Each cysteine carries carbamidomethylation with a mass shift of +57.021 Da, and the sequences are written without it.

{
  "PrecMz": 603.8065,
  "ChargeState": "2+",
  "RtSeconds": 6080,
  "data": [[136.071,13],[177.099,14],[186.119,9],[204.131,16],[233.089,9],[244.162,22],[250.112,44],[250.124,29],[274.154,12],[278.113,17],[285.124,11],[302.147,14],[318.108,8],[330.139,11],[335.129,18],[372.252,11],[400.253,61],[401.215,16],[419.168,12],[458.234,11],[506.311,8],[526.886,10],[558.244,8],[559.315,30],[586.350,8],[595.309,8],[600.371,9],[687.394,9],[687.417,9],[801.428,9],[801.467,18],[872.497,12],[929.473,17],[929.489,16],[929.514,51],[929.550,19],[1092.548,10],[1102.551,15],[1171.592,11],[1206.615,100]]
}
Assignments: 244.162 y2, 372.252 y3, 600.371 y5, 687.394 y6, 801.428 y7, 872.497 y8, 929.514 y9, 1092.548 y10, 278.113 b2, 335.129 b3, 318.108 b3-NH3, 330.139 int. GANS
Shortlist: {"NYGANSIDKPK": 0.99}
PTMs: none
Chemical formula: C52H83N15O18
Error: -4.6 ppm
Bonds covered: 8 of 10
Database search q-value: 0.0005
Observed mass: 1205.598 Da
Stretches of unproven order: I7-D8, P10-K11

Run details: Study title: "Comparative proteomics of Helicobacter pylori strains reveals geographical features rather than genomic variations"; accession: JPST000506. The sample: organism: Helicobacter pylori. The digesting enzyme was trypsin.